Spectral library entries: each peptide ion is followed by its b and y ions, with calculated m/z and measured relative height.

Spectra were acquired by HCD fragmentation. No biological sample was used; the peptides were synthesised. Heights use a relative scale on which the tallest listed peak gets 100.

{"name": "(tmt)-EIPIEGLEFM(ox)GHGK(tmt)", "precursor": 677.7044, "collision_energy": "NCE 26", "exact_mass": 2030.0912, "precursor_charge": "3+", "ions": [[285.682, 50, "y3(2+)"], [314.192, 25, "y4(2+)"], [387.710, 25, "y5(2+)"], [433.297, 100, "y2"], [461.244, 75, "y6(2+)"], [472.297, 50, "b2"], [570.356, 25, "y3"], [610.818, 25, "y9(2+)"], [627.378, 75, "y4"], [780.408, 50, "y12(2+)"], [799.908, 50, "b12(2+)"], [811.476, 25, "b5"], [868.498, 50, "b6"], [1110.624, 50, "b8"]]}

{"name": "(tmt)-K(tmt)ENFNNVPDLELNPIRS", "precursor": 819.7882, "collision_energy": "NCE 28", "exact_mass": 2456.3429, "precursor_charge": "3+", "ions": [[472.288, 3, "y4"], [489.295, 3, "b4(2+)"], [546.316, 9, "b5(2+)"], [577.314, 12, "y10(2+)"], [586.331, 3, "y5"], [603.338, 56, "b6(2+)"], [652.872, 100, "b7(2+)"], [699.415, 6, "y6"], [758.912, 15, "b9(2+)"], [815.454, 3, "b10(2+)"], [828.457, 3, "y7"], [879.975, 6, "b11(2+)"], [941.541, 9, "y8"], [993.538, 3, "b13(2+)"], [1153.621, 41, "y10"], [1304.736, 3, "b7"]]}

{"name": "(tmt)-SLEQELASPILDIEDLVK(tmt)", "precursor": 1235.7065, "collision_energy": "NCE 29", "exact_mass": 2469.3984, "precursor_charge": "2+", "ions": [[317.202, 18, "b1"], [376.276, 100, "y1"], [430.286, 19, "b2"], [475.344, 25, "y2"], [559.329, 37, "b3"], [588.428, 69, "y3"], [687.387, 26, "b4"], [703.455, 21, "y4"], [816.430, 64, "b5"], [832.498, 18, "y5"], [929.514, 57, "b6"], [945.582, 35, "y6"], [1000.551, 79, "b7"], [1060.609, 21, "y7"], [1087.583, 90, "b8"], [1173.693, 19, "y8"], [1297.720, 11, "b10"], [1383.830, 53, "y10"], [1410.804, 8, "b11"], [1470.862, 34, "y11"], [1525.831, 16, "b12"], [1541.899, 20, "y12"], [1654.983, 6, "y13"]]}

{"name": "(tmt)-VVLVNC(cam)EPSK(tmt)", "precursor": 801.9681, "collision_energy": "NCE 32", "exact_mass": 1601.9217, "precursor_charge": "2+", "ions": [[329.239, 65, "b1"], [376.276, 19, "y1"], [428.307, 70, "b2"], [463.308, 4, "y2"], [541.391, 69, "b3"], [560.361, 100, "y3"], [640.460, 38, "b4"], [689.403, 12, "y4"], [754.502, 15, "b5"], [849.434, 17, "y5"], [914.533, 9, "b6"], [963.477, 41, "y6"], [1043.576, 24, "b7"], [1062.545, 26, "y7"], [1175.629, 22, "y8"], [1227.661, 2, "b9"], [1274.698, 20, "y9"]]}

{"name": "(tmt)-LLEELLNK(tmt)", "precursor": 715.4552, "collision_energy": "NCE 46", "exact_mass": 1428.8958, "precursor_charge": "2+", "ions": [[343.254, 100, "b1"], [376.276, 40, "y1"], [456.338, 40, "b2"], [490.319, 39, "y2"], [585.381, 56, "b3"], [603.403, 23, "y3"], [714.424, 79, "b4"], [716.487, 13, "y4"], [827.508, 29, "b5"], [845.529, 6, "y5"], [940.592, 8, "b6"], [974.572, 5, "y6"], [1054.635, 2, "b7"], [1087.656, 3, "y7"]]}

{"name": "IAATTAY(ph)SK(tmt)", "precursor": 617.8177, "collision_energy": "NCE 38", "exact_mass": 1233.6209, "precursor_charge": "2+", "ions": [[185.128, 78, "b2"], [256.166, 28, "b3"], [357.213, 6, "b4"], [376.276, 45, "y1"], [389.191, 33, "y4(2+)"], [439.715, 20, "y5(2+)"], [463.308, 87, "y2"], [490.239, 3, "y6(2+)"], [706.337, 100, "y3"], [777.375, 84, "y4"], [878.422, 58, "y5"], [979.470, 16, "y6"], [1050.507, 8, "y7"], [1121.544, 3, "y8"]]}

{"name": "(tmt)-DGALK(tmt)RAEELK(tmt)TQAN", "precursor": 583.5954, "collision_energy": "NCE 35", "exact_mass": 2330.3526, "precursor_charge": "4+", "ions": [[133.061, 44, "y1"], [204.098, 12, "y2"], [332.156, 4, "y3"], [345.197, 100, "b1"], [367.238, 23, "b6(3+)"], [390.917, 6, "b7(3+)"], [402.219, 6, "b2"], [433.204, 4, "y4"], [433.931, 40, "b8(3+)"], [472.302, 34, "b5(2+)"], [473.256, 26, "b3"], [476.945, 45, "b9(3+)"], [514.640, 6, "b10(3+)"], [620.375, 8, "y12(3+)"], [633.726, 21, "b11(3+)"], [650.393, 12, "b8(2+)"], [663.062, 52, "y14(3+)"], [667.408, 12, "b12(3+)"], [710.095, 27, "b13(3+)"], [714.914, 9, "b9(2+)"], [771.456, 17, "b10(2+)"], [790.462, 10, "y5"], [903.546, 9, "y6"]]}

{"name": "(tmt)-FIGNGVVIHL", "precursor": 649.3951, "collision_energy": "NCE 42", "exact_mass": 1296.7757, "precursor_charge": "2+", "ions": [[269.161, 82, "y2"], [377.239, 32, "b1"], [382.245, 5, "y3"], [481.313, 1, "y4"], [490.323, 23, "b2"], [547.344, 15, "b3"], [661.387, 19, "b4"], [718.409, 100, "b5"], [817.477, 98, "b6"], [916.545, 49, "b7"], [1029.629, 7, "b8"]]}